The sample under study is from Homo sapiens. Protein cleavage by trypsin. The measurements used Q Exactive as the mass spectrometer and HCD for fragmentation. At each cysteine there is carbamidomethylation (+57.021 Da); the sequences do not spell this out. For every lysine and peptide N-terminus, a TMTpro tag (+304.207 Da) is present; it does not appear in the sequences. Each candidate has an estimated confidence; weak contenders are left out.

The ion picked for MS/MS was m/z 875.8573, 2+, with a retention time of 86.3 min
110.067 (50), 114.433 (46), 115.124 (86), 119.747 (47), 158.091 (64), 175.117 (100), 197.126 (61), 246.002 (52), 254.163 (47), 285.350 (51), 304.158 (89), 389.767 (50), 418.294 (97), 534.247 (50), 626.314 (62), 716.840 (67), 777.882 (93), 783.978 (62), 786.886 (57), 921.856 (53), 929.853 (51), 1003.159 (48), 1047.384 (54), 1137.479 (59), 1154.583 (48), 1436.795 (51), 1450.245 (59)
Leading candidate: ISY[Phospho]QSSS[Phospho]TEER [0.20] / ISY[Phospho]QS[Phospho]SSTEER [0.15] / ISYQS[Phospho]SS[Phospho]TEER [0.10] / ISY[Phospho]QSS[Phospho]STEER [0.10]
Measured neutral mass: 1749.700 Da
Explained peaks, assuming the first:
y1-NH3 158.091
y1 175.117
y2 304.158
b1 418.294
y4 534.247